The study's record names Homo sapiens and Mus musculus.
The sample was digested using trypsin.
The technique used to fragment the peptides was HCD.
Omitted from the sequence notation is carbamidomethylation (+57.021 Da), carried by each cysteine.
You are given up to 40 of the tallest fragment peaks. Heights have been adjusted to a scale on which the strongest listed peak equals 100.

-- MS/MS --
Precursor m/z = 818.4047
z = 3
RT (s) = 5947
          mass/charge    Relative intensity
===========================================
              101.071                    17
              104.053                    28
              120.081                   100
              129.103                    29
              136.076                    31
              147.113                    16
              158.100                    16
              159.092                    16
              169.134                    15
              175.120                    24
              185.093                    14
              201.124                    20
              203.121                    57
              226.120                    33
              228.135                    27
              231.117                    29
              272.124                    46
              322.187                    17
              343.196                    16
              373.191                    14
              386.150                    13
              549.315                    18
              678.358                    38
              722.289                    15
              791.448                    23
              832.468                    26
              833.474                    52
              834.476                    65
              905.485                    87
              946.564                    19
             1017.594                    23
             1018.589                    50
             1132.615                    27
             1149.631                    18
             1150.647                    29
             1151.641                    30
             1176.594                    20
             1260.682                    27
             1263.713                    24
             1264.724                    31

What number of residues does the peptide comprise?
20 residues in total.

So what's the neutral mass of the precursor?
2452.192 Da. Working: subtract the proton mass 1.00728 from the m/z, then multiply by 3.

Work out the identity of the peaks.
imm Q: 101.071
imm M: 104.053
imm F: 120.081
y1: 175.120
int(VT): 201.124
a2: 203.121
int(PQ): 226.120
int(VQ): 228.135
b2: 231.117
y2: 322.187
int(PQF): 373.191
int(CPQ): 386.150
y4: 549.315
y5: 678.358
b6: 722.289
y6: 791.448
y7: 905.485
y9: 1132.615
y10: 1260.682

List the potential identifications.
MVTTECPQFVQNINIENLFR
Chance of being right: 99%

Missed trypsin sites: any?
No, none.

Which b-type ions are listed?
b2 and b6.

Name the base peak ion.
m/z 120.081 is assigned as imm F, that is, the immonium ion of phenylalanine.

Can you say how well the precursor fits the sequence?
The calculated m/z equals 818.4032; accordingly, the error equals +1.8 ppm.